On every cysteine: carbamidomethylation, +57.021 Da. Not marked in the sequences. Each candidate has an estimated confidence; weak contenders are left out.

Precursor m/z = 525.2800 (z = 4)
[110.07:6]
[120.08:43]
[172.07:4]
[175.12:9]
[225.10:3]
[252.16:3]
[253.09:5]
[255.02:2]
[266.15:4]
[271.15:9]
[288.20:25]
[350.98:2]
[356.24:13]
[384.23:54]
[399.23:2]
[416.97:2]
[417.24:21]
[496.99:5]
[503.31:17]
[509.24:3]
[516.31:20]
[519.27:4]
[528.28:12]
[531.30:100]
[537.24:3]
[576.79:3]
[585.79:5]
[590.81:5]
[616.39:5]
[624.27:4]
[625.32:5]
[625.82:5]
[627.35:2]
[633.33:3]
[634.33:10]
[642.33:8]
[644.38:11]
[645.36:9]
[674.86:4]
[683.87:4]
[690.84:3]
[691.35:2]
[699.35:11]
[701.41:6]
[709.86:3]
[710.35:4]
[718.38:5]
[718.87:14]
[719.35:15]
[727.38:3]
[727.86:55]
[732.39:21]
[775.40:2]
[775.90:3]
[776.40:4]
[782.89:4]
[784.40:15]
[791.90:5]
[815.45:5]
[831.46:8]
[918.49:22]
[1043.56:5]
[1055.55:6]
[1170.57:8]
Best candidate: RNLFIGNLDHSVSEVELR (99%)
Mods: none | Cleavages seen: 16 of 17 | Protein: Putative RNA-binding protein 15B (RBM15B, Q8NDT2) | Position in protein: 337-354 | Organism: Homo sapiens | Measured neutral mass: 2097.091 Da
Fragment annotation:
175.12,y1
288.20,y2
417.24,y3
516.31,y4
645.36,y5
732.39,y6
831.46,y7
918.49,y8
1055.55,y9
528.28,y9++
1170.57,y10
585.79,y10++
642.33,y11++
699.35,y12++
727.86,y13++
784.40,y14++
271.15,b2
384.23,b3
531.30,b4
266.15,b4++
644.38,b5
701.41,b6
815.45,b7
1043.56,b9
590.81,b10++
634.33,b11++
683.87,b12++
727.38,b13++
791.90,b14++
399.23,y3-H2O
519.27,y9-H2O++
576.79,y10-H2O++
633.33,y11-H2O++
690.84,y12-NH3++
719.35,y13-NH3++
775.40,y14-H2O++
775.90,y14-NH3++
625.32,b11-H2O++
625.82,b11-NH3++
674.86,b12-H2O++
718.38,b13-H2O++
718.87,b13-NH3++
782.89,b14-H2O++
356.24,a3
503.31,a4
616.39,a5
172.07,internal GN
225.10,internal HS
253.09,internal DH
110.07,immonium H
120.08,immonium F
776.40,y14-NH3++ isotope

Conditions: In terms of species, the sample is from Homo sapiens. The data were collected using HCD fragmentation.